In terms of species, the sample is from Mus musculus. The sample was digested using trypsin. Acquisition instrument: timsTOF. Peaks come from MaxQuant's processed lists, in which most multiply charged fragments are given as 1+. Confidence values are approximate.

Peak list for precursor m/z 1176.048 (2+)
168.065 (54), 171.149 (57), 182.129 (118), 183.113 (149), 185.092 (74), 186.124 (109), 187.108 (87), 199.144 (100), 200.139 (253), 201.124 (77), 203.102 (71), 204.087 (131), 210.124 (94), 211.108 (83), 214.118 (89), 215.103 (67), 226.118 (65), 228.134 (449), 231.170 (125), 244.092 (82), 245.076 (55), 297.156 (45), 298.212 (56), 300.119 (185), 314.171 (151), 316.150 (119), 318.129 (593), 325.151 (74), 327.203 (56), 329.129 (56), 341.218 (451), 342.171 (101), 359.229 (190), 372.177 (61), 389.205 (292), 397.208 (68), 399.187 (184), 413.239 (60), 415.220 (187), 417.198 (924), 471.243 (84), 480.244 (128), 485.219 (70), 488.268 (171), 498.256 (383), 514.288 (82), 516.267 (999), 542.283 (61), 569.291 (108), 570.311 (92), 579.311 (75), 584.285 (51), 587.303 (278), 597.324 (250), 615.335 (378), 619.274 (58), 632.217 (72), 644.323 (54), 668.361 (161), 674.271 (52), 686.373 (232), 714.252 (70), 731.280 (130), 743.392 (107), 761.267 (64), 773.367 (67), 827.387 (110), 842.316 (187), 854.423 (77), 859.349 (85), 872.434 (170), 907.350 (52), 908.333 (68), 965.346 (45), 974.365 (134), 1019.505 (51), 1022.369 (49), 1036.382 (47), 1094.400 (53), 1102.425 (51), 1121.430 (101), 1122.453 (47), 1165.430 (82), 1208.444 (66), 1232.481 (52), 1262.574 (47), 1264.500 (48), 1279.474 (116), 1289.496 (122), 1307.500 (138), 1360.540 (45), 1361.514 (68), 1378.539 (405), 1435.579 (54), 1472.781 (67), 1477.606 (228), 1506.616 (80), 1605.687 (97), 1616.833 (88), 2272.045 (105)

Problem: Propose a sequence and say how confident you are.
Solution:
#1 TTDVVVAGEFDQGSDEENVQVL: 99%

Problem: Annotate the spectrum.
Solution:
- 231.170: y2
- 359.229: y3
- 203.102: b2
- 318.129: b3
- 417.198: b4
- 516.267: b5
- 615.335: b6
- 686.373: b7
- 743.392: b8
- 872.434: b9
- 1019.505: b10
- 341.218: y3-H2O
- 185.092: b2-H2O
- 300.119: b3-H2O
- 399.187: b4-H2O
- 498.256: b5-H2O
- 597.324: b6-H2O
- 668.361: b7-H2O
- 854.423: b9-H2O
- 389.205: a4
- 488.268: a5
- 228.134: int(VAG)
- 298.212: int(VVV)
- 314.171: int(DVV)
- 316.150: int(TDV)
- 327.203: int(VQV)
- 413.239: int(DVVV)
- 415.220: int(TDVV)

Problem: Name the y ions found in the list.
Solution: y2 and y3.

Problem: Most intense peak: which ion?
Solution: m/z 516.267 is identified as b5, representing the first 5 residues (TTDVV), charge 1+.